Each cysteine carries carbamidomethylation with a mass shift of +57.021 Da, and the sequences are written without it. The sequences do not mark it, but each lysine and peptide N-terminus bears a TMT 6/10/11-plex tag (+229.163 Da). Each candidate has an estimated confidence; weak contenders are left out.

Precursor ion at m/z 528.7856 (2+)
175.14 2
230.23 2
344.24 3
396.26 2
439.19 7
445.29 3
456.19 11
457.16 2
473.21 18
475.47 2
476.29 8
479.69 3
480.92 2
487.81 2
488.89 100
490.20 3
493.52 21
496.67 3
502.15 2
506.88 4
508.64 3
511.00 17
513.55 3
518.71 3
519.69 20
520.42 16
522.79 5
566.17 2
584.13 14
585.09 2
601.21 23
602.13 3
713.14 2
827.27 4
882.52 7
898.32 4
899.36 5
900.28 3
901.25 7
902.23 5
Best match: NEQPPSR
Confidence: 0.95
Backbone bonds with an ion: 4 of 6; Source protein: Death-inducer obliterator 1 (Dido1, Q8C9B9); Protein positions: 2013-2019; Order taken from the database: P4-S6
Fragment annotation: 175.14 (y1), 344.24 (b1), 439.19 (y4-NH3), 445.29 (a2), 456.19 (y4 or b2-NH3), 473.21 (b2), 519.69 (precursor-H2O(2+)), 566.17 (y5-H2O), 584.13 (y5 or b3-NH3), 601.21 (b3), 602.13 (b3 iso1), 882.52 (b6)

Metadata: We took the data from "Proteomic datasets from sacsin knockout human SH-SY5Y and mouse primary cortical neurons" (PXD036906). The specimen is from Mus musculus. Proteolysis was carried out with trypsin. Method used for fragmentation: CID. Low-resolution MS/MS; allow 0.5 m/z on fragment masses.